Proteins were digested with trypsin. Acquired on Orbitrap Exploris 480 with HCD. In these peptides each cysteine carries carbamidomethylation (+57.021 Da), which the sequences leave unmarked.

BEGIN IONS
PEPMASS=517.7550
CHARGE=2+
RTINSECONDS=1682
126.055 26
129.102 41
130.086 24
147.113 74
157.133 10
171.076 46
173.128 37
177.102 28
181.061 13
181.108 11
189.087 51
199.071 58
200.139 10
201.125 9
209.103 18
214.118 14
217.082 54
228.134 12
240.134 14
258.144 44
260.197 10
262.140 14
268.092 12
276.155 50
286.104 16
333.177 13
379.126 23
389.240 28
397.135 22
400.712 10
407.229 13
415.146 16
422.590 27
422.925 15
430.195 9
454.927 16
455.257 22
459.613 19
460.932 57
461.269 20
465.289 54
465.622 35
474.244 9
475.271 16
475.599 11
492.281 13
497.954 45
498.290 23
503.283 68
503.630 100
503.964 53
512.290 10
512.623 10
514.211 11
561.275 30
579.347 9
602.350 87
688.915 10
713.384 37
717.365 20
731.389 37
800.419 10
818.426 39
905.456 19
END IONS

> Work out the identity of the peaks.
147.113 -> y1, 276.155 -> y2, 389.240 -> y3, 503.283 -> y4, 602.350 -> y5, 731.389 -> y6, 818.426 -> y7, 905.456 -> y8, 217.082 -> b2, 129.102 -> y1-H2O, 130.086 -> y1-NH3, 258.144 -> y2-H2O, 713.384 -> y6-H2O, 800.419 -> y7-H2O, 400.712 -> y7-H2O^2, 199.071 -> b2-H2O, 286.104 -> b3-H2O, 415.146 -> b4-H2O, 514.211 -> b5-H2O, 189.087 -> a2, 200.139 -> internal-NI-CO, 214.118 -> internal-VN, 228.134 -> internal-NI, 430.195 -> internal-SEVN

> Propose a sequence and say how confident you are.
ESSEVNIEK (confident)

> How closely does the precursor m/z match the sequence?
The calculated value is m/z 517.7537, and the resulting error is +2.6 ppm.

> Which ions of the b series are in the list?
b2.

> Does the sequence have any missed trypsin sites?
No site was missed.

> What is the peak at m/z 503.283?
The ion y4 accounts for m/z 503.283: the last 4 residues (NIEK), charge 1+.